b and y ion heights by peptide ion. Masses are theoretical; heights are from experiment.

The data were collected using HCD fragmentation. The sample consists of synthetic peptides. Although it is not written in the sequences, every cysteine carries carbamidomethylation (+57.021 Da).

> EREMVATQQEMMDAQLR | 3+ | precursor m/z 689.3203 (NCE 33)
m/z 175.119 intensiteit 3743 = y1; m/z 286.151 intensiteit 439 = b2; m/z 288.203 intensiteit 1185 = y2; m/z 367.187 intensiteit 693 = y6 2+; m/z 409.197 intensiteit 1126 = b7 2+; m/z 416.262 intensiteit 1422 = y3; m/z 473.227 intensiteit 792 = b8 2+; m/z 487.299 intensiteit 6367 = y4; m/z 537.256 intensiteit 1300 = b9 2+; m/z 546.234 intensiteit 1731 = b4;
m/z 601.777 intensiteit 1803 = b10 2+; m/z 602.326 intensiteit 6885 = y5; m/z 645.302 intensiteit 5820 = b5; m/z 716.340 intensiteit 8164 = b6; m/z 733.366 intensiteit 8638 = y6; m/z 817.387 intensiteit 3958 = b7; m/z 864.407 intensiteit 10000 = y7; m/z 945.446 intensiteit 3855 = b8; m/z 993.449 intensiteit 6211 = y8; m/z 1073.504 intensiteit 1199 = b9;
m/z 1121.508 intensiteit 3423 = y9; m/z 1202.547 intensiteit 1896 = b10

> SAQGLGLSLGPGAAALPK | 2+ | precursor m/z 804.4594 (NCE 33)
m/z 147.113 intensiteit 2622 = y1; m/z 159.076 intensiteit 1384 = b2; m/z 244.166 intensiteit 8989 = y2; m/z 287.135 intensiteit 1301 = b3; m/z 344.156 intensiteit 5654 = b4; m/z 357.250 intensiteit 2751 = y3; m/z 428.287 intensiteit 1372 = y4; m/z 457.241 intensiteit 2277 = b5; m/z 499.324 intensiteit 683 = y5; m/z 514.262 intensiteit 1234 = b6;
m/z 627.346 intensiteit 1914 = b7; m/z 714.378 intensiteit 1177 = b8; m/z 724.435 intensiteit 4214 = y8; m/z 725.425 intensiteit 1495 = y16 2+; m/z 781.457 intensiteit 10000 = y9; m/z 884.484 intensiteit 1630 = b10; m/z 894.541 intensiteit 3245 = y10; m/z 981.573 intensiteit 6899 = y11; m/z 1094.657 intensiteit 1448 = y12; m/z 1151.678 intensiteit 7529 = y13;
m/z 1321.784 intensiteit 1761 = y15

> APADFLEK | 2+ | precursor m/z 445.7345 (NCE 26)
m/z 147.113 intensiteit 538 = y1; m/z 169.097 intensiteit 992 = b2; m/z 240.134 intensiteit 315 = b3; m/z 276.155 intensiteit 452 = y2; m/z 355.161 intensiteit 184 = b4; m/z 389.239 intensiteit 138 = y3; m/z 410.216 intensiteit 10000 = y7 2+; m/z 536.308 intensiteit 457 = y4; m/z 651.335 intensiteit 842 = y5; m/z 722.372 intensiteit 3213 = y6;
m/z 744.356 intensiteit 126 = b7; m/z 819.425 intensiteit 1154 = y7

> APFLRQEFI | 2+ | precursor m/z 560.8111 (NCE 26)
m/z 132.102 intensiteit 1610 = y1; m/z 169.097 intensiteit 1907 = b2; m/z 279.170 intensiteit 2230 = y2; m/z 316.166 intensiteit 937 = b3; m/z 357.208 intensiteit 139 = b6 2+; m/z 421.730 intensiteit 2197 = b7 2+; m/z 429.250 intensiteit 378 = b4; m/z 476.766 intensiteit 563 = y7 2+; m/z 495.264 intensiteit 3906 = b8 2+; m/z 525.293 intensiteit 10000 = y8 2+;
m/z 536.271 intensiteit 121 = y4; m/z 585.351 intensiteit 531 = b5; m/z 692.373 intensiteit 1715 = y5; m/z 713.409 intensiteit 504 = b6; m/z 805.457 intensiteit 2507 = y6; m/z 842.452 intensiteit 3979 = b7; m/z 952.525 intensiteit 5557 = y7; m/z 989.520 intensiteit 2646 = b8; m/z 1049.578 intensiteit 717 = y8

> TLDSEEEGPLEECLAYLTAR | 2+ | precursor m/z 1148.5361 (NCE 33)
m/z 175.119 intensiteit 2430 = y1; m/z 215.139 intensiteit 2834 = b2; m/z 246.156 intensiteit 1198 = y2; m/z 330.166 intensiteit 2180 = b3; m/z 347.204 intensiteit 3940 = y3; m/z 417.198 intensiteit 881 = b4; m/z 460.288 intensiteit 3860 = y4; m/z 546.241 intensiteit 612 = b5; m/z 623.351 intensiteit 4863 = y5; m/z 675.283 intensiteit 955 = b6;
m/z 694.388 intensiteit 3110 = y6; m/z 718.366 intensiteit 839 = y12 2+; m/z 807.472 intensiteit 2111 = y7; m/z 967.503 intensiteit 3308 = y8; m/z 1096.546 intensiteit 4751 = y9; m/z 1225.588 intensiteit 4067 = y10; m/z 1435.725 intensiteit 7573 = y12; m/z 1492.746 intensiteit 10000 = y13; m/z 1621.789 intensiteit 3074 = y14